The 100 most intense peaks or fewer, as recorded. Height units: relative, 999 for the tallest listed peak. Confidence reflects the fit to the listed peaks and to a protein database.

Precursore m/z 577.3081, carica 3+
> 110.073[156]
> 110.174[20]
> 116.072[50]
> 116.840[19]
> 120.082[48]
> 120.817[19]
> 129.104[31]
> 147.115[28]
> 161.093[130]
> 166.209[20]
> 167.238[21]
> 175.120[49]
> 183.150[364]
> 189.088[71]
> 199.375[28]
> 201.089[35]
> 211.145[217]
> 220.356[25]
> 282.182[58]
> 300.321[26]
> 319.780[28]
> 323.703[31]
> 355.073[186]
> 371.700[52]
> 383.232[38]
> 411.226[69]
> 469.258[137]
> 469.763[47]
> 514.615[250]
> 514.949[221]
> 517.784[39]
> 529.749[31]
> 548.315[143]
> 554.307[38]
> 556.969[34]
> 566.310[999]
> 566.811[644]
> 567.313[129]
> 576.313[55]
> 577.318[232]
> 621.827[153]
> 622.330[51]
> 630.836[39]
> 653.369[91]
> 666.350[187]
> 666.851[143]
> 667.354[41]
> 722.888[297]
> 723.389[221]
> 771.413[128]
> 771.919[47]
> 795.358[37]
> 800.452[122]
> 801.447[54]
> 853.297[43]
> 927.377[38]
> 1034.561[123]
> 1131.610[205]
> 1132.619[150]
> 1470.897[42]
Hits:
1) TSPLAEPPHFVEHIR (prob. 0.99)
Molecular formula: C79H120N22O22 | Precursor mass error: +4.5 ppm | Intensity explained: 81% | Backbone bonds with an ion: 11 of 14 | From protein: Protein N-terminal asparagine amidohydrolase (NTAN1, Q96AB6) | Residues: 255-269 | Species: Homo sapiens | Neutral mass: 1728.902 Da
Labelled peaks: y1 175.120, y4 554.307, y5 653.369, y6 800.452, y7++ 469.258, y8 1034.561, y8++ 517.784, y9 1131.610, y9++ 566.310, y10++ 630.836, y11++ 666.350, y12++ 722.888, y13++ 771.413, y13+++ 514.615, b2 189.088, y10-H2O++ 621.827, a2 161.093, internal PL-CO 183.150, internal AE 201.089, internal PL 211.145, internal PLA 282.182, internal PLAE 411.226, immonium H 110.073, immonium F 120.082, y7++ 13C 469.763, y13+++ 13C 514.949, y9++ 13C 566.811, y9++ 13C2 567.313, y10-H2O++ 13C 622.330, y11++ 13C 666.851, y11++ 13C2 667.354, y12++ 13C 723.389, y13++ 13C 771.919, y9 13C 1132.619

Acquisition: Source organism: Homo sapiens. Ions fragmented via HCD.